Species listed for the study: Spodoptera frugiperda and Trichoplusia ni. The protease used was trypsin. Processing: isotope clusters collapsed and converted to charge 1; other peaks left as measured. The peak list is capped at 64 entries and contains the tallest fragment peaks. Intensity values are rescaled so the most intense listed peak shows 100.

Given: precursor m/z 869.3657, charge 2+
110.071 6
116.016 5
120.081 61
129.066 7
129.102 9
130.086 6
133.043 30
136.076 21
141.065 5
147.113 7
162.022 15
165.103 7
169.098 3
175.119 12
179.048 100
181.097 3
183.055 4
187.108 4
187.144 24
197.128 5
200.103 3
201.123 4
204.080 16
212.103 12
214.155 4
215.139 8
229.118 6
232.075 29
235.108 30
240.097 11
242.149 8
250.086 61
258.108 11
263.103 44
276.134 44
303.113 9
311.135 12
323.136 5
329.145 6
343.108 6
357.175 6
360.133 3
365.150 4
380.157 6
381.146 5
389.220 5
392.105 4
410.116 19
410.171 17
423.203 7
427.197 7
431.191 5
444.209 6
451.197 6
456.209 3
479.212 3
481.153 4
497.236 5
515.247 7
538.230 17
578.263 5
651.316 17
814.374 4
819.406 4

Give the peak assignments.
179.048 (y1+), 250.086 (y2+), 410.116 (y3+), 481.153 (y4+), 263.103 (b2+), 410.171 (b3+), 538.230 (b4+), 651.316 (b5+), 814.374 (b6+), 232.075 (y2-H2O+), 392.105 (y3-H2O+), 235.108 (a2+), 169.098 (internal SV-H2O), 187.108 (internal SV), 200.103 (internal QA), 201.123 (internal VE-CO), 214.155 (internal QL-CO), 229.118 (internal VE), 240.097 (internal EQ-H2O), 242.149 (internal QL), 258.108 (internal EQ), 276.134 (internal FQ), 303.113 (internal AC[Carbamidomethyl]A), 311.135 (internal EQA-H2O), 329.145 (internal EQA), 357.175 (internal VEQ), 360.133 (internal QAC[Carbamidomethyl]), 389.220 (internal FQL), 423.203 (internal FFQ), 444.209 (internal SVEQ), 479.212 (internal YSVE), 120.081 (immonium F), 133.043 (immonium C(cam)), 136.076 (immonium Y)

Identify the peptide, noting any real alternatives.
DFFQLYSVEQAC[Carbamidomethyl]AC[Carbamidomethyl] (0.99)